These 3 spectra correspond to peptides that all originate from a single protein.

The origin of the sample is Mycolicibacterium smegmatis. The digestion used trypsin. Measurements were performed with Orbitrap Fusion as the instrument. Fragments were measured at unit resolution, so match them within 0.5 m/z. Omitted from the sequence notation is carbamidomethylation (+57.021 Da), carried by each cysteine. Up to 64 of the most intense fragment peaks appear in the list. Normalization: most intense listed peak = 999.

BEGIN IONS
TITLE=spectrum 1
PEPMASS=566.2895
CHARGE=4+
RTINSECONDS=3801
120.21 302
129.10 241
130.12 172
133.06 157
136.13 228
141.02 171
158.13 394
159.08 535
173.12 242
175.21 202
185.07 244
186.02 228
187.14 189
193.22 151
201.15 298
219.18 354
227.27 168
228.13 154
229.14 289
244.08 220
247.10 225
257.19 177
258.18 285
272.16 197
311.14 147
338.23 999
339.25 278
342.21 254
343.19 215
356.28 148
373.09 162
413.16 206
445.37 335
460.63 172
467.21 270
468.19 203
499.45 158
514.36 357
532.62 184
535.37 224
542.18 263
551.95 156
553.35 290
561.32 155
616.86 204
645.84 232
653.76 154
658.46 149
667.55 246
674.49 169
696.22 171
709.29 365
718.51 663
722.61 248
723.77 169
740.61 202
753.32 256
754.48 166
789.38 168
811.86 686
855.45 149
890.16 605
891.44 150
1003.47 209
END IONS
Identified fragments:
- 811.86: y14++
- 718.51: y12++
- 158.13: a2+
- 514.36: y4+
- 553.35: y9++
- 229.14: a3+
- 467.21: b5-H2O+
- 542.18: b6+
- 129.10: y1-H2O+ or b3++
- 1003.47: y18++
- 413.16: y3+
- 740.61: y6+
- 257.19: b3+
- 855.45: y7+
Putative peptide: NAADLGVSVNTDHLDLLTHEK (confidence 99%)

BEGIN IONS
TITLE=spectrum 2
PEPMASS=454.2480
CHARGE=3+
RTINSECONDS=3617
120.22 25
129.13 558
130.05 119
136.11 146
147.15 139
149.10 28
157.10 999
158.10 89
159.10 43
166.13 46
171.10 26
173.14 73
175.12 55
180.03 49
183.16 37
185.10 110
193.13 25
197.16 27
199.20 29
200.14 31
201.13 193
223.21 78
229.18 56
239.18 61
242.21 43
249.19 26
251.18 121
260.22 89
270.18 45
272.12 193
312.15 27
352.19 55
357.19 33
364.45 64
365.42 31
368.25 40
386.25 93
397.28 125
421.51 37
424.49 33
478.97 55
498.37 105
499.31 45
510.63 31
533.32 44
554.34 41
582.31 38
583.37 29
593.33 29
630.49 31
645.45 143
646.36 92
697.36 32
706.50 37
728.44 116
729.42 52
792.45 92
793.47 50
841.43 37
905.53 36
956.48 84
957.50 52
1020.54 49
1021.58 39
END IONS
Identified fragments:
- 157.10: a2+
- 129.13: y1-H2O+
- 645.45: y5+
- 147.15: y1+
- 397.28: y3+
- 185.10: b2+
- 498.37: y4+
- 792.45: y6+
- 260.22: y2+
- 793.47: y6+ 13C
- 1020.54: y8+
- 499.31: y4+ 13C
- 1021.58: y8+ 13C
- 905.53: y7+
- 199.20: y3++
- 120.22: immonium F
Putative peptide: AIGVDLM[Oxidation]FTHIK (confidence 99%)

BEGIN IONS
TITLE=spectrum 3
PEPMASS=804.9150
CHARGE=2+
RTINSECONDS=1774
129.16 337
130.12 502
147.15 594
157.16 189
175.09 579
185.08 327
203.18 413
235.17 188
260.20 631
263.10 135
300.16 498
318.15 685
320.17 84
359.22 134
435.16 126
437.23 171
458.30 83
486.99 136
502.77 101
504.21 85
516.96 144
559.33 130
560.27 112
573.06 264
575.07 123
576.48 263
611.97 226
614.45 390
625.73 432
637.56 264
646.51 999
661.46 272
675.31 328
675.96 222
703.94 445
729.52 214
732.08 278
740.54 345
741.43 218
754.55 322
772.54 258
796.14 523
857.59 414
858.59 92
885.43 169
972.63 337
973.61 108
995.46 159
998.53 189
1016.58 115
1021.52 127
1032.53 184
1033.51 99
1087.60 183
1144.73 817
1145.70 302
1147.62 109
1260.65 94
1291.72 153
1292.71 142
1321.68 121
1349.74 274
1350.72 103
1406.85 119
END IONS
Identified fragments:
- 646.51: y11++
- 1144.73: y10+
- 318.15: b3+
- 260.20: y2+
- 147.15: y1+
- 175.09: a2+
- 796.14: p-H2O++
- 130.12: y1-NH3+
- 300.16: b3-H2O+
- 703.94: y12++
- 625.73: b11++
- 857.59: y7+
- 203.18: b2+
- 614.45: y5+
- 129.16: y1-H2O+
- 972.63: y8+
- 675.31: b12++
- 185.08: b2-H2O+
- 754.55: y13++
- 1145.70: y10+ 13C
- 732.08: b13++
- 1349.74: b12+
- 573.06: y10++
- 637.56: y11-H2O++
- 576.48: b10++
- 729.52: y6+
- 1087.60: y9+
- 437.23: a4+
- 995.46: b9+
- 1291.72: y11+
- 1292.71: y11+ 13C
- 486.99: y8++
- 359.22: y3+
- 1321.68: a12+
- 1406.85: y12+
- 973.61: y8+ 13C
- 1350.72: b12+ 13C
- 858.59: y7+ 13C
- 504.21: b5-H2O+
- 458.30: y4+
Putative peptide: TTDFGDDKDRVVIK (confidence 99%)

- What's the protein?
  Arginine--tRNA ligase (argS, Q9X5M0).

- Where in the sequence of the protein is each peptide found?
  AIGVDLMFTHIK (228-239), TTDFGDDKDRVVIK (288-301), NAADLGVSVNTDHLDLLTHEK (442-462).

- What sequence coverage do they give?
  The sequence coverage is 47 of 550 residues, equal to 9%.